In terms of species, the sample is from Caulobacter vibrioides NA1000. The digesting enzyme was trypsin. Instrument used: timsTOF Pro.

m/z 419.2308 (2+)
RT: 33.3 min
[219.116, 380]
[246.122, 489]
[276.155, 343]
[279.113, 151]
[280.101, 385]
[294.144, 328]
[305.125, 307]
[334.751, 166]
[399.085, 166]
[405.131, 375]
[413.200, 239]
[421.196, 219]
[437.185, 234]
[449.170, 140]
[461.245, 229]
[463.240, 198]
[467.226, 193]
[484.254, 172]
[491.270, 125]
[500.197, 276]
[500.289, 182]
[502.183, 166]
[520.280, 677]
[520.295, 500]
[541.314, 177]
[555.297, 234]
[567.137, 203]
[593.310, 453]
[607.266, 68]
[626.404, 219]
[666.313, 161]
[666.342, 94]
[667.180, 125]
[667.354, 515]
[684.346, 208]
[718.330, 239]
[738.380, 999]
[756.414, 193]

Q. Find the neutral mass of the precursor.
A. Computed: 836.447 Da. Method: (m/z − 1.00728) × 2.

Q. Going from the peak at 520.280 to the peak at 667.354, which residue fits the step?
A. The interval measures 147.074 and matches phenylalanine (F), residue mass 147.068.

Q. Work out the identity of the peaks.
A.
276.155: y(2) +EK
520.280: y(4) +ML
667.354: y(5) +F
738.380: y(6) +A
463.240: internal AFML

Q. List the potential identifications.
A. VAFMLEK
ID confidence: 98%

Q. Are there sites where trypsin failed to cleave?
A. It has none.